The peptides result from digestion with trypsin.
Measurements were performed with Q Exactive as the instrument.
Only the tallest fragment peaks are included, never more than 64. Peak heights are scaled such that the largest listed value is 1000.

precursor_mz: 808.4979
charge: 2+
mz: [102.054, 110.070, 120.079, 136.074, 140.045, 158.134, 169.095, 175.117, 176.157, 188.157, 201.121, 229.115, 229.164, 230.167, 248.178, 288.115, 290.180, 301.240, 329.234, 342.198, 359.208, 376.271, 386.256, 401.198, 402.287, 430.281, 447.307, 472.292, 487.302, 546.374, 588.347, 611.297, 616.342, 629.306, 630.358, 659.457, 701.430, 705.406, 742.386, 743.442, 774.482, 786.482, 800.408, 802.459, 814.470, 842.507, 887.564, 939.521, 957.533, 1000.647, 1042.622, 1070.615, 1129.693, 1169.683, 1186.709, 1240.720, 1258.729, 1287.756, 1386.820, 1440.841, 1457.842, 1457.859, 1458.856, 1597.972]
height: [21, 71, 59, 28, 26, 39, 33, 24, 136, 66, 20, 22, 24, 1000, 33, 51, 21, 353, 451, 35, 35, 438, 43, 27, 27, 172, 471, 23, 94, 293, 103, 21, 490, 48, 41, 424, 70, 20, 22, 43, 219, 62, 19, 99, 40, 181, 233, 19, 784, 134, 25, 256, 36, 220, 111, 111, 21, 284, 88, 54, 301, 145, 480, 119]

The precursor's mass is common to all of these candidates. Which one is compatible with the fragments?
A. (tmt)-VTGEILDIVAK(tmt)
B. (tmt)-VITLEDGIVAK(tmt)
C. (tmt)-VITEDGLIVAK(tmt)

(tmt)-VTGEILDIVAK(tmt), labeled A. Match counts for b and y ions: 19 for A, 10 for B and 10 for C.

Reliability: confident, 99%
Peak assignments:
230.167 → cleaved tag
957.533 → b7+
616.342 → b4+
447.307 → y2+
329.234 → b1+
376.271 → y1+
659.457 → y4+
301.240 → a1+
546.374 → y3+
1287.756 → y10+
1070.615 → b8+
887.564 → y6+
1169.683 → b9+
774.482 → y5+
842.507 → b6+
430.281 → b2+
1000.647 → y7+
1240.720 → b10+
1186.709 → y9+
588.347 → a4+
487.302 → b3+
288.115 → int(TGE)
1129.693 → y8+
342.198 → int(ILD)
401.198 → int(TGEI)
402.287 → a2+
1042.622 → a8+
229.115 → int(LD)
102.054 → immonium E
201.121 → int(LD-CO)
939.521 → b7-H2O+